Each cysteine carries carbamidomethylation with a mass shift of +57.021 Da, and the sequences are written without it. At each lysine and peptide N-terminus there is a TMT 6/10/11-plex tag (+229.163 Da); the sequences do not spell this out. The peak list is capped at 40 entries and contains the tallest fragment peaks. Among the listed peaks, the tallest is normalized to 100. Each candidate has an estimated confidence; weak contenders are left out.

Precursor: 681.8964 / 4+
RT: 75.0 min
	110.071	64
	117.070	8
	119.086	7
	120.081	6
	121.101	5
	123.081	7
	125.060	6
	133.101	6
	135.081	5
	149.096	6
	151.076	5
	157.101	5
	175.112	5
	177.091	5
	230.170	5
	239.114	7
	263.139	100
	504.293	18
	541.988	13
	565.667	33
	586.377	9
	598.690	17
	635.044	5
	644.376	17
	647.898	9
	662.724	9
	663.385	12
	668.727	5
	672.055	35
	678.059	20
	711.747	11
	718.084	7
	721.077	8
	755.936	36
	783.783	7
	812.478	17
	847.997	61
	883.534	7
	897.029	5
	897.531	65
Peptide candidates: {"GSLVHVKDTDIAVHTFLGIPF": "99%"}
Modified residues: only the fixed ones; Calculated monoisotopic mass: 2723.5416 Da; Error: +5.5 ppm; Matched intensity: 74%; Bond coverage: 10 of 20; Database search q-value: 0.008; Species: Mus musculus; Observed mass: 2723.556 Da; Peptide ends: one end was not made by the enzyme; Residues whose order the peaks leave open: G1-V4, H5-D8, T9-D10, F16-G18, P20-F21
Annotation: 110.071 is immonium H, 120.081 is immonium F, 230.170 is intact tag, 239.114 is int. HT, 263.139 is y2, 504.293 is b10^3, 541.988 is b11^3, 565.667 is b12^3, 586.377 is b4, 598.690 is b13^3, 644.376 is b14^3, 647.898 is b8^2, 678.059 is b15^3, 755.936 is b10^2, 783.783 is b18^3, 812.478 is b11^2, 847.997 is b12^2, 897.531 is b13^2

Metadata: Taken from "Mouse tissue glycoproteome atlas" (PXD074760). The material is from Mus musculus. Sample conditions: strain: C57BL/6N; material: small intestine; extract: glycopeptide enriched (ZIC-HILIC); sex: 5 male and 5 female mice plus pooled reference in one TMT set. The digestion used trypsin. Setup: Orbitrap Exploris 240, HCD.